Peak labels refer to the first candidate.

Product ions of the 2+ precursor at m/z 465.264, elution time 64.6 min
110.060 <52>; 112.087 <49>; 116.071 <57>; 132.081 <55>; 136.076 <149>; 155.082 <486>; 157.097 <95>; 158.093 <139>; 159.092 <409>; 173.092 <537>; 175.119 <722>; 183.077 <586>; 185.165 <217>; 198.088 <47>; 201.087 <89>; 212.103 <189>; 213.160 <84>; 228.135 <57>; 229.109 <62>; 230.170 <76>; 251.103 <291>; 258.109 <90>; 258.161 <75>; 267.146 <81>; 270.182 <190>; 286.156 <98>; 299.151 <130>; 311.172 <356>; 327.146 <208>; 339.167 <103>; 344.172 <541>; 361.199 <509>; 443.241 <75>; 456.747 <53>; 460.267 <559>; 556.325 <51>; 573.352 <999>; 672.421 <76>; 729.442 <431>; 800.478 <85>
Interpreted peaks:
573.35,y4
175.12,y1
183.08,b2-H2O
460.27,y3
344.17,y2-NH3
173.09,a2
361.20,y2
729.44,y6
159.09,W immonium
185.17,int VL-CO
270.18,int GVL
158.09,y1-NH3
339.17,b4-H2O
286.16,int VW
157.10,int GV
258.11,b3
201.09,b2
800.48,y7
213.16,int VL
672.42,y5
258.16,int VW-CO
443.24,y3-NH3
228.14,int AGV
456.75,precursor-NH3++
556.33,y4-NH3
112.09,R-NH3 immonium
Sequence: EAGVLVWR - 99%
Modified residues: none | Elemental formula: C43H68N12O11 | Calculated mass: 928.5131 Da | Bonds covered: 7 of 7 | Taxon: Drosophila melanogaster | Residues the ladder does not order: none

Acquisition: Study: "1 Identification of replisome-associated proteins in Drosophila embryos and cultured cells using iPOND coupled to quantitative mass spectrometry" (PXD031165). Source organism: Drosophila melanogaster. Conditions of this sample: extract: iPOND streptavidin pull-down of EdU-labelled nascent chromatin; multiplexed conditions: EdU pulse and thymidine chase replicates. The proteins had been digested by trypsin. Peptide fragmentation: HCD.